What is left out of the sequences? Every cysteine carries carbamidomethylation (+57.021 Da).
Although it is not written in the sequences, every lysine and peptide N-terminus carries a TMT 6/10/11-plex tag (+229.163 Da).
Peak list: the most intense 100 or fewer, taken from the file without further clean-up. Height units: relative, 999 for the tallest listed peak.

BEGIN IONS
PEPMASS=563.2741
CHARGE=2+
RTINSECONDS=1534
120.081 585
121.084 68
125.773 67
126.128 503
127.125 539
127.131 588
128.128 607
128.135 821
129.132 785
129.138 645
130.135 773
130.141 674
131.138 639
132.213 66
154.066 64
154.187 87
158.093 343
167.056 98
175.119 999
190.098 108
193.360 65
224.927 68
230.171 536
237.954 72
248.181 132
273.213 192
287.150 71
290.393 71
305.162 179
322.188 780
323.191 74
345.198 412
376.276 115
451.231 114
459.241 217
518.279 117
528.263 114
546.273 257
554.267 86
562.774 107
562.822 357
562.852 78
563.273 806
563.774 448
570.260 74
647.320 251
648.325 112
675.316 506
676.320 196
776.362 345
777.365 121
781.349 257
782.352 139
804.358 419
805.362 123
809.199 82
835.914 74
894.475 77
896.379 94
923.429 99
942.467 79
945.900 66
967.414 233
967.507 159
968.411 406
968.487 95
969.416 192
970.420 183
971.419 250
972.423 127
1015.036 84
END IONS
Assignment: DNSEEFR, secure, 99%
Mods: only the fixed ones; Theoretical neutral mass: 1124.5301 Da; Cleavages seen: 6 of 6; From protein: Ataxin-2-like protein (Atxn2l, Q7TQH0); Protein's organism: Mus musculus
Peak identities: 120.081 [Imm-F], 121.084 [Imm-F iso1], 126.128 [tag reporter], 127.125 [tag reporter], 127.131 [tag reporter], 128.128 [tag reporter], 128.135 [tag reporter], 129.132 [tag reporter], 129.138 [tag reporter], 130.135 [tag reporter], 130.141 [tag reporter], 131.138 [tag reporter], 158.093 [y1-NH3], 175.119 [y1], 230.171 [tag ion], 305.162 [y2-NH3], 322.188 [y2], 323.191 [y2 iso1], 345.198 [b1], 451.231 [y3], 459.241 [b2], 518.279 [a3], 528.263 [b3-H2O], 546.273 [b3], 554.267 [precursor-H2O(2+)], 563.273 [precursor(2+)], 563.774 [precursor(2+) iso1], 647.320 [a4], 648.325 [a4 iso1], 675.316 [b4], 676.320 [b4 iso1], 776.362 [a5], 777.365 [a5 iso1], 781.349 [y6], 782.352 [y6 iso1], 804.358 [b5], 805.362 [b5 iso1]

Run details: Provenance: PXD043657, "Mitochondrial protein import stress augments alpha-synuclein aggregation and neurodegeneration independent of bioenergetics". Material from Mus musculus was analysed. Conditions of this sample: material: spinal cord, Triton X-100 insoluble fraction; extract: 0.5% Triton X-100 insoluble fraction. Enzymatic digestion was performed using trypsin. Spectra were acquired on Orbitrap Fusion Lumos.